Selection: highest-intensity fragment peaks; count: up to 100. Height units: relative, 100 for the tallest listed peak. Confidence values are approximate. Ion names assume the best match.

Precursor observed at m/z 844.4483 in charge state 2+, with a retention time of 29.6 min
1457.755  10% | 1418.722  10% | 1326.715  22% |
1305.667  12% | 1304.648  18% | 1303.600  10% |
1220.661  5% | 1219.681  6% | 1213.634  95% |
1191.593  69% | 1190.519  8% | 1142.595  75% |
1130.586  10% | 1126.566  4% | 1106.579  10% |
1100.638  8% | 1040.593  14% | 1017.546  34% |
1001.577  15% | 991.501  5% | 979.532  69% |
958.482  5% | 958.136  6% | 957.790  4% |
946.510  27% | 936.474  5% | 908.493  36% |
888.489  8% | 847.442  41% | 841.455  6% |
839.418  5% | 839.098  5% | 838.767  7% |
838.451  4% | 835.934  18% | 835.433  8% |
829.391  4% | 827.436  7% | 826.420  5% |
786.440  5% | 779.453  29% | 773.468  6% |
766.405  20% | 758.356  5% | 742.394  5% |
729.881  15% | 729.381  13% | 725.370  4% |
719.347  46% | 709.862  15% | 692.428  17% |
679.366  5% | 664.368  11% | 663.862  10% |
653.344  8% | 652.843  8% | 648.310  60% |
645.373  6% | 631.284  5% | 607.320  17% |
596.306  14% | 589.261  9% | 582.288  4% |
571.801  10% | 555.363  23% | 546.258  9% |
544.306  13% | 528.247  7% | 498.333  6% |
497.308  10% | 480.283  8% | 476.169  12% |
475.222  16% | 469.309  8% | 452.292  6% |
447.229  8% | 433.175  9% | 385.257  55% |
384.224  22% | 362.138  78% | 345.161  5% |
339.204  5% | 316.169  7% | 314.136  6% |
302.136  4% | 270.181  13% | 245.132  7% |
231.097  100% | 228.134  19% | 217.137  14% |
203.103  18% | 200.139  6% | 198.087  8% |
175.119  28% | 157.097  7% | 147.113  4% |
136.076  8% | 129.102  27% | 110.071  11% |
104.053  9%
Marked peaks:
| m/z | ion |
|---|---|
| 1191.593 | y11 |
| 648.310 | y6 |
| 719.347 | y7 |
| 847.442 | y8 |
| 1017.546 | y10 |
| 175.119 | y1 |
| 129.102 | a2 |
| 946.510 | y9 |
| 384.224 | b4 |
| 766.405 | y14^2 |
| 835.934 | precursor-NH3^2 |
| 709.862 | y13^2 |
| 596.306 | y11^2 |
| 1040.593 | b10 |
| 270.181 | b3 |
| 497.308 | b5 |
| 1418.722 | y13 |
| 480.283 | b5-NH3 |
| 653.344 | b6-H2O |
| 652.843 | y12^2 |
| 157.097 | b2 |
| 841.455 | b8 |
| 742.394 | b7 |
| 345.161 | internal-C(pam)AV |
| 631.284 | y6-NH3 |
| 725.370 | b7-NH3 |
ID: GVLNIC(pam)AVKAPGFGDR
How sure: fairly confident, 90%
Lower-ranked matches: none close
Mods: propionamide on C6; Mass error: -3.3 ppm; Source protein: Chaperonin GroEL (groEL, B2UKV8); Residues: 268-283

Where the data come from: The specimen is from Akkermansia muciniphila ATCC BAA-835. Enzyme: trypsin. The instrument in this experiment was Orbitrap Exploris 480; ions were fragmented by HCD.